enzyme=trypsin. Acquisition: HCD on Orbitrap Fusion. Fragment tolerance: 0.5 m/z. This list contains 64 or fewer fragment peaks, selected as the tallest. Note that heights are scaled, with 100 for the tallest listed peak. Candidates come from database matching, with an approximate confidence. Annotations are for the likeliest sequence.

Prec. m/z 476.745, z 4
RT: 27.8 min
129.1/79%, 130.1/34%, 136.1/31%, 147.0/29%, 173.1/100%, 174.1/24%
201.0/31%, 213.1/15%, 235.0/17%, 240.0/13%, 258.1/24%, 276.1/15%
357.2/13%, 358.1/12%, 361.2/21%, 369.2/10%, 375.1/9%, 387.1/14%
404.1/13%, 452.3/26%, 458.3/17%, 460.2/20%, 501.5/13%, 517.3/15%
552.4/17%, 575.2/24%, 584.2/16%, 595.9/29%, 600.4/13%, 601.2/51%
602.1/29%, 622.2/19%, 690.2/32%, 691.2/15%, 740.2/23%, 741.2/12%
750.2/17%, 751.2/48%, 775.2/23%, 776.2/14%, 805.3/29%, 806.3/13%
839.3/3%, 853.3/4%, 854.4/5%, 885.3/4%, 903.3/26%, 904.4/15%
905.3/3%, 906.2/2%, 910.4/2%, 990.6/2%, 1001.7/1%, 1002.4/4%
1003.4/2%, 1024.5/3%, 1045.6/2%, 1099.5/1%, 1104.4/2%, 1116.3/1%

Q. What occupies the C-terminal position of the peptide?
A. Lysine (K).

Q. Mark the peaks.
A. 147.0 -> y1+ +K, 276.1 -> y2+ +E, 404.1 -> y3+ +Q, 517.3 -> y4+ +L, 775.2 -> y6+ +EE, 903.3 -> y7+ +K, 1002.4 -> y8+ +V, 552.4 -> y9++ +T, 595.9 -> y10++ +S, 357.2 -> b3+ +KNN, 601.2 -> b5+ +ED, 751.2 -> b13++, 129.1 -> y1-H2O+, 258.1 -> y2-H2O+, 387.1 -> y3-NH3+, 584.2 -> b5-NH3+, 501.5 -> b9++ or y8++, 776.2 -> y6+ M+1, 904.4 -> y7+ M+1, 1003.4 -> y8+ M+1

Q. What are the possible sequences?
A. KNNEDLSTVKEELQEK (confidence 99%)